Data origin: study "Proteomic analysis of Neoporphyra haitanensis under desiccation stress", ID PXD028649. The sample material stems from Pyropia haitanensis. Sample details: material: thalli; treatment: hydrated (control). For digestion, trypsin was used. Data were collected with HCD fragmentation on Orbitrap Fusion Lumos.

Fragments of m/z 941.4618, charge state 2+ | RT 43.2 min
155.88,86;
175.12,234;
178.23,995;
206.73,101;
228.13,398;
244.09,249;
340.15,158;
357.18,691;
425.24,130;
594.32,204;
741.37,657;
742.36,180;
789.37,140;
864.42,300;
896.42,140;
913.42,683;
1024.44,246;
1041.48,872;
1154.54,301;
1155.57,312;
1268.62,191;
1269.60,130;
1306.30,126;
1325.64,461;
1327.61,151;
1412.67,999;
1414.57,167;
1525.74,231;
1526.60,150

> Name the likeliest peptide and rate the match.
INELSGNIQGDFGQSFR (99%)

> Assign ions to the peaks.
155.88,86 unassigned;
175.12,234 y1;
178.23,995 unassigned;
206.73,101 unassigned;
228.13,398 b2;
244.09,249 internal-NE;
340.15,158 b3-NH3;
357.18,691 b3;
425.24,130 unassigned;
594.32,204 unassigned;
741.37,657 y6;
742.36,180 unassigned;
789.37,140 unassigned;
864.42,300 unassigned;
896.42,140 unassigned;
913.42,683 y8;
1024.44,246 y9-NH3;
1041.48,872 y9;
1154.54,301 unassigned;
1155.57,312 unassigned;
1268.62,191 y11;
1269.60,130 unassigned;
1306.30,126 unassigned;
1325.64,461 y12;
1327.61,151 unassigned;
1412.67,999 y13;
1414.57,167 unassigned;
1525.74,231 y14;
1526.60,150 unassigned

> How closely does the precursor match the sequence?
A theoretical m/z of 941.4581 puts the error at +3.9 ppm.